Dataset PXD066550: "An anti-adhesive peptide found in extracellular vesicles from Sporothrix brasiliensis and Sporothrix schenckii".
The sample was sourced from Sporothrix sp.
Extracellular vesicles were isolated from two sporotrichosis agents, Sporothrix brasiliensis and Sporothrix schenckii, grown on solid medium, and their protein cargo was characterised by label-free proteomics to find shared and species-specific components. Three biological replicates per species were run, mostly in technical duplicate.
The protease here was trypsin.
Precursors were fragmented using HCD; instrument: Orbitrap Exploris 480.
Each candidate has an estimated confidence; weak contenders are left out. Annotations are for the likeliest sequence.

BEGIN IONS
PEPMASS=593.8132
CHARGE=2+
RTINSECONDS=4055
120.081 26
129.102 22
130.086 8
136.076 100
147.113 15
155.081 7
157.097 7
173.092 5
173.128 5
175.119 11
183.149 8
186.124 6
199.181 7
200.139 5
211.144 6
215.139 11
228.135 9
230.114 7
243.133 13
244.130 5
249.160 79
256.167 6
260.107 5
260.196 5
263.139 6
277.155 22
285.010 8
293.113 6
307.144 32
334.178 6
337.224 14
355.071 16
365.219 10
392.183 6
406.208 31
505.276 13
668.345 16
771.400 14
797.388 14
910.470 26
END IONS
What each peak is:
147.113: y1
307.144: y2
406.208: y3
505.276: y4
668.345: y5
797.388: y6
910.470: y7
277.155: b2
129.102: y1-H2O
130.086: y1-NH3
249.160: a2
215.139: internal IE-CO
243.133: internal IE
260.107: internal VC[+57.0215]
263.139: internal YV
293.113: internal EY
392.183: internal EYV
136.076: imm Y
Rank 1: YIIEYVVC[+57.0215]K
Est. probability: 99%
Molecular formula: C56H87N11O15S
Theoretical neutral mass: 1185.6104 Da
Share of listed intensity explained: 69%
Backbone bonds with an ion: 7 of 8
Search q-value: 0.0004